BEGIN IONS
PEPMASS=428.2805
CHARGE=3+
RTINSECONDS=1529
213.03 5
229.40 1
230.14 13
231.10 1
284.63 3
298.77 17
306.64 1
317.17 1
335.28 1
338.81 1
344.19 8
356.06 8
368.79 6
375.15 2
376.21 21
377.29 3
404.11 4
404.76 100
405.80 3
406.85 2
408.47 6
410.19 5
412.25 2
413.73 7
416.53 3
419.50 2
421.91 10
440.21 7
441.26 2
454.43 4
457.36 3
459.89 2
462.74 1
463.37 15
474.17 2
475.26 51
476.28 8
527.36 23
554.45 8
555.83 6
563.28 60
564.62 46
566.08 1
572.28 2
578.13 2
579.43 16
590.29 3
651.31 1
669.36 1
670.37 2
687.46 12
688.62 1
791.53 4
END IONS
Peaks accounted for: y1 at 376.21, y2 at 475.26, y3 at 590.29, y4 at 687.46, y4++ at 344.19, b2 at 440.21, b3++ at 298.77, b5++ at 404.76, b6++ at 454.43, y2-H2O at 457.36, b3-NH3 at 579.43, a2 at 412.25, y1 isotope at 377.29, b2 isotope at 441.26, y2 isotope at 476.28, y4 isotope at 688.62
First choice: (tmt)-PLRPDVK(tmt)
Reliability: probable
Calculated mass: 1281.8175 Da
Precursor error: +1.7 ppm
Intensity explained: 50%
Precursor neutral mass: 1281.820 Da
Stretches of unproven order: P1-L2

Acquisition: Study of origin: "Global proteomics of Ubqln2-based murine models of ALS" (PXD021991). The study's record names Homo sapiens and Mus musculus. The sample: material: hippocampus; tmt channels: Ubqln2 knockout and wild type littermates mixed; method: TMT10-plex SPS-MS3, Orbitrap Fusion; fraction: 1. The peptides come from proteins digested with trypsin. These are CID spectra. Fragment tolerance: 0.5 m/z.